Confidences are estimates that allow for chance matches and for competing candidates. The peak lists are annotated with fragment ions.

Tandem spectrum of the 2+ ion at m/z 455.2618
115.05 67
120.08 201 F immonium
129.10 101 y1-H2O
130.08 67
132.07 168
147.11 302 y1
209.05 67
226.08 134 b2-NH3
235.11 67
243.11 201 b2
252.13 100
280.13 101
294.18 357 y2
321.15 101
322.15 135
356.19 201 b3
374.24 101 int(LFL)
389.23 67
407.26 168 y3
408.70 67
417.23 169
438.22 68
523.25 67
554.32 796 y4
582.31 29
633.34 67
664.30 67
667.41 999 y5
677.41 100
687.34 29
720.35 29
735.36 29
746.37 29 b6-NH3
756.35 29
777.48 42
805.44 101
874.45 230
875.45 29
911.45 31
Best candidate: NQLFLFK
Reliability: firm
Molecular formula: C45H68N10O10
Monoisotopic mass: 908.5120 Da
Precursor mass error: -3.2 ppm
Intensity explained: 63%
Protein match: Macrophage metalloelastase (Mmp12, P34960)
Residues: 346-352
Protein's organism: Mus musculus
Precursor neutral mass: 908.509 Da

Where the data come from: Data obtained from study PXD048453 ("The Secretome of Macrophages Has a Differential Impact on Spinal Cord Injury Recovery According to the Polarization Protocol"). The origin of the sample is Mus musculus. Sample conditions: strain: C57BL/6; material: secretome (conditioned medium) of spleen-derived macrophages; medium: RPMI with 1% penicillin-streptomycin (serum-free, 12 h conditioning). The protease used was trypsin. Acquired on TripleTOF 6600.